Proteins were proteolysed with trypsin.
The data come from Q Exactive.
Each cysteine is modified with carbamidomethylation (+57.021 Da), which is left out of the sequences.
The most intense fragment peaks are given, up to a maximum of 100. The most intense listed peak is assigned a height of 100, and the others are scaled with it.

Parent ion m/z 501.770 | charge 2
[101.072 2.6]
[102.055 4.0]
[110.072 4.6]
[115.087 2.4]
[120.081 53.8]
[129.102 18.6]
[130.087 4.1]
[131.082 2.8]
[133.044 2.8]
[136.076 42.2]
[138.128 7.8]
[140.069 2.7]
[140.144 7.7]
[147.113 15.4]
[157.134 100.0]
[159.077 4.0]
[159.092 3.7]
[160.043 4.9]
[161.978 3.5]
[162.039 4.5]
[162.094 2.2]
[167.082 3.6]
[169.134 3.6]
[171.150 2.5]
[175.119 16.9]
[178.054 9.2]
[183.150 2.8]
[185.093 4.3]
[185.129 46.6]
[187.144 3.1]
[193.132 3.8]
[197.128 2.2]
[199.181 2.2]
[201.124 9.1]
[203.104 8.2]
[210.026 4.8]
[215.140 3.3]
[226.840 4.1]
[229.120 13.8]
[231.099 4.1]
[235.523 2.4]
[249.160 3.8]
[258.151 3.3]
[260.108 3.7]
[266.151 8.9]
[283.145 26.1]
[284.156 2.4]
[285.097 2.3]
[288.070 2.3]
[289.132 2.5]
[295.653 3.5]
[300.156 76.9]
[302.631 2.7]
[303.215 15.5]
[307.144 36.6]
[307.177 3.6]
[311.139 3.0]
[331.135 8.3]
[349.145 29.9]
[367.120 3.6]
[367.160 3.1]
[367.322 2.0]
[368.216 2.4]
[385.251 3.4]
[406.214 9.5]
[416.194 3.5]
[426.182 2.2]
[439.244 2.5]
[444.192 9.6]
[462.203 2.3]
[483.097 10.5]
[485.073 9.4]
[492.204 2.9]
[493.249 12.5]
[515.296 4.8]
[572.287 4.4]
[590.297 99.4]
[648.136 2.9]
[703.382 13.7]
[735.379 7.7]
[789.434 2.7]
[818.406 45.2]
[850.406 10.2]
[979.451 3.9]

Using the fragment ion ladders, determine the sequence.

The 2+ precursor ion, m/z 501.770, has neutral mass 1001.525 Da.

We read the y series from the C-terminus, starting from water plus a proton (19.018):
y1 147.113: +128.095 = K
y2 307.144: +160.031 = C(+57.02)
y3 406.214: +99.070 = V
y4 493.249: +87.035 = S
y5 590.297: +97.048 = P
y6 703.382: +113.085 = L/I
y7 818.406: +115.024 = D
What is left from the last y ion to MH+: 184.13 = possibly A + L/I (order not shown)

Reading from the N-terminal end, the b series starts at a proton (1.007):
b2 185.129: +184.122 = possibly A + L/I (order not shown)
b3 300.156: +115.027 = D

Partial sequence: <gap 184.122>DLPSVCK. L is written for L/I.

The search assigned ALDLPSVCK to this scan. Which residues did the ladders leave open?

184.122: AL, 184.121 by calculation
Its calculated mass is 1001.522 Da, and the precursor gives 1001.525.

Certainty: 0.99
Matched peaks:
157.134  a2
590.297  y5
300.156  b3
185.129  b2
818.406  y7
307.144  y2
129.102  y1-H2O
147.113  y1
229.120  int LD
703.382  y6
493.249  y4
444.192  int PSVC
406.214  y3
201.124  int LD-CO
572.287  y5-H2O
185.093  int PS
130.087  y1-NH3
260.108  int VC
167.082  int PS-H2O
295.653  y5++
133.044  imm(C(cam))
289.132  y2-H2O